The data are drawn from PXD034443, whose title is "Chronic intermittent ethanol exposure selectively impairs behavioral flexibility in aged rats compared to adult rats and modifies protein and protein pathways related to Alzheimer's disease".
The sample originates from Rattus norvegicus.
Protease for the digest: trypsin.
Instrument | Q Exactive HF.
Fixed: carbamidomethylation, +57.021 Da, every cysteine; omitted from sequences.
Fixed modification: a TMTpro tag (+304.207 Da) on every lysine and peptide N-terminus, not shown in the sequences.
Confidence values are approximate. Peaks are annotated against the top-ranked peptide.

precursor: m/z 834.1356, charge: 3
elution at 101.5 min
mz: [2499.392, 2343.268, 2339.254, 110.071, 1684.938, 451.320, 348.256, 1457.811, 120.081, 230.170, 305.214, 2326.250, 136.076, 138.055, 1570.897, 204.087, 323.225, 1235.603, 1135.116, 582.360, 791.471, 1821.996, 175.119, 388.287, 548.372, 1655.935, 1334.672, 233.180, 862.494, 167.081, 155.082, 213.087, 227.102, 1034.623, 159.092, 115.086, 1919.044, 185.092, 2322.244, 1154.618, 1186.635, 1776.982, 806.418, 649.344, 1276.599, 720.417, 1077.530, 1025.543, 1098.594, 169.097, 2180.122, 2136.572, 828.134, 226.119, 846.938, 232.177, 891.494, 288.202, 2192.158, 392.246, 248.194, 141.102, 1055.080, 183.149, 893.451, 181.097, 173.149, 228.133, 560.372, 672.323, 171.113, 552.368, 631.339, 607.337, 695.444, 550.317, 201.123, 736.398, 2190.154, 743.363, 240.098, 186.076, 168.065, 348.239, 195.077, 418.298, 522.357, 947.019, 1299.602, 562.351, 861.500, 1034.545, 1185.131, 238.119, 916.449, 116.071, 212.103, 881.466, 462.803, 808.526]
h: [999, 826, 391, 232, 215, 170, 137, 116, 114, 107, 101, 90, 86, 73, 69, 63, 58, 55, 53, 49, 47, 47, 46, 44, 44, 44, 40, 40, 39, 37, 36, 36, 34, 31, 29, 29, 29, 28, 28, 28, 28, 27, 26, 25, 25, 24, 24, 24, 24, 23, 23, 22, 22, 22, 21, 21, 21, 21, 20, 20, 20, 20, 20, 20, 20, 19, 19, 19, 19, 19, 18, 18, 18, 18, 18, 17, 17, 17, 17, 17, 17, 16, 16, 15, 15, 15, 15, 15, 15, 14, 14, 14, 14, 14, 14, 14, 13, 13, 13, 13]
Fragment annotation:
451.32: y(1) +K
582.36: y(2) +M
695.44: y(3) +I
808.53: y(4) +L
1034.62: y(6) +PE
1055.08: y(17)++
392.25: b(1) +S
550.32: b(3) +GT
607.34: b(4) +G
720.42: b(5) +I
862.49: b(7) +AA
846.94: b(14)++
1919.04: b(16) +LI
1025.54: b(17)++ +M
828.13: precursor-H2O+++
305.21: intact tag
Match: SGTGIAAMSVMRPELIMK (probable, 90%)
Modified residues: only the fixed ones
Molecular formula: C96[13C]14H192N24[15N]4O30S3
Calculated mass: 2499.3872 Da
Precursor error: -0.9 ppm
Bonds covered: 10 of 17
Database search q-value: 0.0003
Organism: Rattus norvegicus
Observed mass: 2499.385 Da
Residues the ladder does not order: G2-T3, M8-R12, P13-E14